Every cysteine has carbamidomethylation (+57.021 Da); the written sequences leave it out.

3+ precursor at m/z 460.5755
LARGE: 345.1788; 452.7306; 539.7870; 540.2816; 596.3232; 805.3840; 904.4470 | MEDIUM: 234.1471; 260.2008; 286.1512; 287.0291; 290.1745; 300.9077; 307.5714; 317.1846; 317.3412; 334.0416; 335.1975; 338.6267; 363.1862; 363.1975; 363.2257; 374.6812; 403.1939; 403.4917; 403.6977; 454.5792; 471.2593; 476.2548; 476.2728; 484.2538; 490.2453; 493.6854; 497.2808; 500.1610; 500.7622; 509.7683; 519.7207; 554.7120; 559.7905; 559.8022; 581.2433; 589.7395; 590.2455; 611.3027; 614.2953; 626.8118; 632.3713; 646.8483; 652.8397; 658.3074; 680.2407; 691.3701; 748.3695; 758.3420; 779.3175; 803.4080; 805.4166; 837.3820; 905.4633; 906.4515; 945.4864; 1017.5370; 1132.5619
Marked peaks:
363.1862 y4
476.2728 y5
632.3713 y7
748.3695 b6
374.6812 b6++
805.3840 b7
403.1939 b7++
904.4470 b8
452.7306 b8++
1017.5370 b9
559.8022 b10++
652.8397 b12++
345.1788 y4-H2O
500.7622 b9-NH3++
454.5792 prec-H2O+++
Sequence: DFLPKM(ox)GVITVSG
Reliability: highly likely, 90%
Modified residues: oxidation on M6
Formula: C62H102N14O19S
Monoisotopic mass: 1378.7166 Da
Error: -8.7 ppm
Taxon: Homo sapiens
Precursor neutral mass: 1378.705 Da
Residues the ladder does not order: D1-M6, V11-S12

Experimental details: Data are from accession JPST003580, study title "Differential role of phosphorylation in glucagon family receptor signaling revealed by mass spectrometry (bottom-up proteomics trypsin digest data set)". Organism(s): Homo sapiens. The sample: strain: FreeStyle 293-F; material: cells; treatment: GIP (1-42); dose: 1 µM; time: 10 min. The protease used was trypsin.